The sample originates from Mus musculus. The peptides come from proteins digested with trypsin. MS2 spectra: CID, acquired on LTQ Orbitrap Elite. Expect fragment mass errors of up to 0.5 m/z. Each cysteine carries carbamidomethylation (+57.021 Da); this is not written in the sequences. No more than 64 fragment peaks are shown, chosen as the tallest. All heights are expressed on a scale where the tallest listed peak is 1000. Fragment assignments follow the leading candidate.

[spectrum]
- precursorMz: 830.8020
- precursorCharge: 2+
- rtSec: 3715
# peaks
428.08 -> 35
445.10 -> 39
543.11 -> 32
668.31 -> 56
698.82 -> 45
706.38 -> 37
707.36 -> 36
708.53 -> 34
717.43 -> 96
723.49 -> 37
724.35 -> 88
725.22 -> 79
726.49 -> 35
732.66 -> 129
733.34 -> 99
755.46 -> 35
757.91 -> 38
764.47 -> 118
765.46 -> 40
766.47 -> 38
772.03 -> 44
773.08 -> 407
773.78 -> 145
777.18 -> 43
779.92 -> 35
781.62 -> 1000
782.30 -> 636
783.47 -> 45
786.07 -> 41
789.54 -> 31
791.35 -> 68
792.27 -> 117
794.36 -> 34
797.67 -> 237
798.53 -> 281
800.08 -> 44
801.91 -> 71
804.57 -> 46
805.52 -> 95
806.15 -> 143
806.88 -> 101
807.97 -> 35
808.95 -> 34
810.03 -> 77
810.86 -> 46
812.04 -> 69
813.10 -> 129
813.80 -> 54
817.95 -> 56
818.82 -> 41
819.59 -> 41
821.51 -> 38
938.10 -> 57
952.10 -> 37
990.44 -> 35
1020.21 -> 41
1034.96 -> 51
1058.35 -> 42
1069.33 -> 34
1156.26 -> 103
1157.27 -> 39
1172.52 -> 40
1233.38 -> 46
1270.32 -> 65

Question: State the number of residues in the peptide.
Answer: 14 residues long.

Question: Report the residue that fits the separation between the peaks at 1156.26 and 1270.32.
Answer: They sit 114.06 apart, and that matches asparagine (N) (residue mass 114.04).

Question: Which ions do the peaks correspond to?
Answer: y3 +S[Phospho]NK at 428.08, y4 +D at 543.11, y7 +DS[Phospho]L at 938.10, y8 +M at 1069.33, y9 +S at 1156.26, y10 +N at 1270.32, y11^2 +Y at 717.43, y12^2 +L at 773.78, b11 at 1233.38, y4-H3PO4 at 445.10, y6-NH3 at 806.15, y9-H3PO4 at 1058.35, y10-H3PO4 at 1172.52, precursor-H3PO4^2 at 781.62, y9 iso1 at 1157.27

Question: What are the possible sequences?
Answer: GGLYNSMDS[Phospho]LDS[Phospho]NK [confident]

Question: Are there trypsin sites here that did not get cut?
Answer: The peptide contains none.

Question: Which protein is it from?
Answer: Disks large-associated protein 2 (Dlgap2, Q8BJ42), residues 662 to 675.

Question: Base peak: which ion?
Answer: At m/z 781.62: precursor-H3PO4^2, corresponding to the whole peptide after loss of phosphoric acid.